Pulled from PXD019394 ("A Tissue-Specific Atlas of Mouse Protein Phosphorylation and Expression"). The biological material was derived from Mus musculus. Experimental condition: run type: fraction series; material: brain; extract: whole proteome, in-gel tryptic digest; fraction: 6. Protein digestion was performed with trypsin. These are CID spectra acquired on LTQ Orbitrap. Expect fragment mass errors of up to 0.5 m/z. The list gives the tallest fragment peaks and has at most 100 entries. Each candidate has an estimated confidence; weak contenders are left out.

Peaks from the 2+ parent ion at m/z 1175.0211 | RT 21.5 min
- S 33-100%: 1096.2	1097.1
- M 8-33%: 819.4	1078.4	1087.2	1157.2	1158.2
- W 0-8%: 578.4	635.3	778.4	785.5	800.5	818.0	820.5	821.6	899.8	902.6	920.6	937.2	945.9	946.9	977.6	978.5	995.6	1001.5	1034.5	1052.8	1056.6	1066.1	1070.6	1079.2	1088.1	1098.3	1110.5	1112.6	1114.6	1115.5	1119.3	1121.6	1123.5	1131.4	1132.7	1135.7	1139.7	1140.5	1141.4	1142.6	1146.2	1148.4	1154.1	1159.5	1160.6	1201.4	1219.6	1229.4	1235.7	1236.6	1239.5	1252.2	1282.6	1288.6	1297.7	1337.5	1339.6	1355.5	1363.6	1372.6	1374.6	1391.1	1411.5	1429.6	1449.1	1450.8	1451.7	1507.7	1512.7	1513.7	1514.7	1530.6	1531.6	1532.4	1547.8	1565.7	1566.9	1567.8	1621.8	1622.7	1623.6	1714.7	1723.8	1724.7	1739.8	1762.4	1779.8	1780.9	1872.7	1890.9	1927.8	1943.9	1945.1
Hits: {"ASPGEQGTGGGSQGGSGGTPSGTAGSSR": "99%"}
Theoretical neutral mass: 2348.0225 Da; Share of listed intensity explained: 50%; Bond coverage: 13 of 27; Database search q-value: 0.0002
Peak assignments: 635.3 y7; 819.4 y9; 820.5 y9 M+1; 977.6 y11; 978.5 y11 M+1; 1034.5 y12; 1087.2 y26-18^2; 1096.2 y26^2; 1121.6 y13; 1139.7 y27^2; 1235.7 y15; 1236.6 y15 M+1; 1297.7 b16-18; 1355.5 b17-17; 1429.6 b18; 1450.8 y17; 1451.7 y17 M+1; 1512.7 b19-18; 1513.7 b19-17; 1514.7 b19-17 M+1; 1530.6 b19; 1621.8 y20; 1622.7 y20 M+1; 1779.8 y22; 1780.9 y22 M+1; 1872.7 b23